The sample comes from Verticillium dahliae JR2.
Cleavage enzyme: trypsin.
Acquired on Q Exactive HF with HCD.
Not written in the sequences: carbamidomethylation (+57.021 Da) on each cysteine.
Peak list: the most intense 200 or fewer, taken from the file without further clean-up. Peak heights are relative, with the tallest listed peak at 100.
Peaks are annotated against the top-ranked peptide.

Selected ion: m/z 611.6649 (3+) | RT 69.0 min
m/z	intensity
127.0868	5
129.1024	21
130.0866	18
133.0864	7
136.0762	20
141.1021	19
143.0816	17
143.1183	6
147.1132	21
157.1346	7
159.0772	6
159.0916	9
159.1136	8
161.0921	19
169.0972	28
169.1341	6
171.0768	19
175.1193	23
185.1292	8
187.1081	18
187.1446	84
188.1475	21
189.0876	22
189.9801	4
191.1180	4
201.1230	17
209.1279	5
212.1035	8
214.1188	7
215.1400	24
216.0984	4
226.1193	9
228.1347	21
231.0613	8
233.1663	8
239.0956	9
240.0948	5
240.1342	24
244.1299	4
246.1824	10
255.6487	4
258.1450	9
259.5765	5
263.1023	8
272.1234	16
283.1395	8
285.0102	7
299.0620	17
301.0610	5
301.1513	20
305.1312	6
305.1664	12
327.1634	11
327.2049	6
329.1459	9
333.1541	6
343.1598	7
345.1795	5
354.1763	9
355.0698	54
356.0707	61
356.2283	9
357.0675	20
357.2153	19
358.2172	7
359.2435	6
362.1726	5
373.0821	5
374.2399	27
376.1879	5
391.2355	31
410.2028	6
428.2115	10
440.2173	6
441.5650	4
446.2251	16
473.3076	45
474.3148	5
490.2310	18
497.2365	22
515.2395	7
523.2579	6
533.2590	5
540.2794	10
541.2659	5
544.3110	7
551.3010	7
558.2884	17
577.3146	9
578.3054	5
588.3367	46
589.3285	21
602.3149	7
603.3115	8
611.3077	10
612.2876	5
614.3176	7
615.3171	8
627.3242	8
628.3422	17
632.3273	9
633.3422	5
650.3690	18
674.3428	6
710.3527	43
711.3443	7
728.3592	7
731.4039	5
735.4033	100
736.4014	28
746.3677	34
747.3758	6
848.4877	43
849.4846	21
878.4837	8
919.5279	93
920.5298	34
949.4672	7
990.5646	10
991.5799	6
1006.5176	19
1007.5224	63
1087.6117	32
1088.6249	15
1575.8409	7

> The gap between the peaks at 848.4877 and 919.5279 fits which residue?
Between the peaks lies a gap of 71.0402, matching alanine (A), for which the residue mass is 71.0371.

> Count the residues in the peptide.
Residues: 18.

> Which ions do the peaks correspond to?
y1 147.11 | y2 246.18 | y3 374.24 | y4 473.31 | y5 588.34 | y6 735.40 | y7 848.49 | y8 919.53 | y9 990.56 | y10 1087.61 | y10^2 544.31 | b2 189.09 | b5 446.23 | b6 533.26 | b7 632.33 | b8 746.37 | y1-18 129.10 | y1-17 130.09 | y3-18 356.23 | y3-17 357.22 | b2-18 171.08 | b3-18 272.12 | b4-18 329.15 | b5-18 428.21 | b7-18 614.32 | b8-18 728.36 | a2 161.09 | internal-GVS-18 226.12 | internal-PAA 240.13 | internal-GVS 244.13 | internal-TGV 258.15 | internal-NPA 283.14 | internal-SVN 301.15 | internal-VQV 327.20 | internal-DVQ 343.16 | internal-TGVS 345.18 | internal-NPAA 354.18 | internal-FDV 362.17 | internal-LFD 376.19 | internal-FDVQ 490.23 | internal-PAALFD 615.32 | y3-17 iso1 358.22 | y4 iso1 474.31 | y6 iso1 736.40 | b8 iso1 747.38 | y7 iso1 849.48 | y8 iso1 920.53

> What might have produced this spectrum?
STTGVSVNPAALFDVQVK - 0.99

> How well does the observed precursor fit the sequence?
Using the theoretical m/z of 611.6633, one obtains an error of +2.7 ppm.

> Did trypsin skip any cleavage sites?
There are none.

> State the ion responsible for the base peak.
m/z 735.4033 is due to y6, that is, the last 6 residues (FDVQVK), charge 1+.